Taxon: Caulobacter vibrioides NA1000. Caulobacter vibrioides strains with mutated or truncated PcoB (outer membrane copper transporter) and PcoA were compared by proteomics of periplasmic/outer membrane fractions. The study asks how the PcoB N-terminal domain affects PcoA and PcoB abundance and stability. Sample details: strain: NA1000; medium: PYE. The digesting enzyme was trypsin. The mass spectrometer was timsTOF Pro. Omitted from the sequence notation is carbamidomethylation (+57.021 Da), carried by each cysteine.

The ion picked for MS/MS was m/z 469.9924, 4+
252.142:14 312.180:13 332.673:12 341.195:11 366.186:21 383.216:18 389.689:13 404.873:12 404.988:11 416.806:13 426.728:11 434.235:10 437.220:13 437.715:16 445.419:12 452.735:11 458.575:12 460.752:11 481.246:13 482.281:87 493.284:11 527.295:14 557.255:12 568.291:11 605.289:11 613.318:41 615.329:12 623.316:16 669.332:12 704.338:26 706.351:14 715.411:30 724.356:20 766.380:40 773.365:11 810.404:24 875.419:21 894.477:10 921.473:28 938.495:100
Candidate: QGADLHVSTINQMVAHR
Estimated probability: 0.90
Modifications: none
Chemical formula: C78H129N27O25S
Error: +1.7 ppm
Species: Caulobacter vibrioides
Order not shown by the fragments: Q1-Q12
Assignments: {"y2": 312.18, "y3-NH3": 366.19, "y3": 383.22, "y4": 482.28, "b16+++": 568.29, "y5": 613.32, "b7-NH3": 704.34, "y6-NH3": 724.36}